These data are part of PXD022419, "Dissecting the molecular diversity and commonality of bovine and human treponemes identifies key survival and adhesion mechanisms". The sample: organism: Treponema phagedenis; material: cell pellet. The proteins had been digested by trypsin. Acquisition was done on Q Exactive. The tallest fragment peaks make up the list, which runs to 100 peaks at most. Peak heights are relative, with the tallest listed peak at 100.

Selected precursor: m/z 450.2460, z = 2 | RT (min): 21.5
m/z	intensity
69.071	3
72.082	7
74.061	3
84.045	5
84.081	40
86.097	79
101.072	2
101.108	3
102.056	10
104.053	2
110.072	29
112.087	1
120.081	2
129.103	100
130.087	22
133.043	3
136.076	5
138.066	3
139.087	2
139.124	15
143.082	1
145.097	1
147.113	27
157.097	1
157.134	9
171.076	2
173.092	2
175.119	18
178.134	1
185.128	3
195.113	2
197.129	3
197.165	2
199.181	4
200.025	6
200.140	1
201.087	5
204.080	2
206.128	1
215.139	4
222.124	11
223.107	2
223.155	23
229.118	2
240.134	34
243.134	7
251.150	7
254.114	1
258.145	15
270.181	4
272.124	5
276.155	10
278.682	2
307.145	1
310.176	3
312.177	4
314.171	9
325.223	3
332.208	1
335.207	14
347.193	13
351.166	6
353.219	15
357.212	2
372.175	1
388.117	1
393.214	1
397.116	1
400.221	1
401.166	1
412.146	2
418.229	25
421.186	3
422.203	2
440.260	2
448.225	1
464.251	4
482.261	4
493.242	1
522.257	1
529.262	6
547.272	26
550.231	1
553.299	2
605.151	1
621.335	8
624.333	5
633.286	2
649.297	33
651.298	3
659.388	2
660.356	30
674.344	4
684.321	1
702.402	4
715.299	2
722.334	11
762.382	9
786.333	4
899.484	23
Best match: [-17.0265]-QKLEAAEK, 99%
Monoisotopic mass: 898.4760 Da
Error: +1.6 ppm
Intensity explained: 66%
Bond coverage: 6 of 7
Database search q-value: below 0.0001
Order taken from the database: Q1-K2
Peaks accounted for: a1 at 84.045, K-NH3 immonium at 84.081, L/I immonium at 86.097, Q immonium at 101.072, K immonium at 101.108, E immonium at 102.056, y1-H2O at 129.103, y1-NH3 at 130.087, internal AA at 143.082, y1 at 147.113, internal EA-CO at 173.092, internal EA at 201.087, internal LE-CO at 215.139, b2-H2O at 222.124, b2-NH3 at 223.107, b2 at 240.134, internal LE at 243.134, internal EAA-H2O at 254.114, y2-H2O at 258.145, internal EAA at 272.124, y2 at 276.155, internal LEA at 314.171, a3 at 325.223, b3-H2O at 335.207, y3 at 347.193, b3 at 353.219, y4-H2O at 400.221, internal EAAE at 401.166, y4 at 418.229, b4-H2O at 464.251, b4 at 482.261, y5-H2O at 529.262, y5 at 547.272, b5 at 553.299, b6 at 624.333, y6 at 660.356, parent at 899.484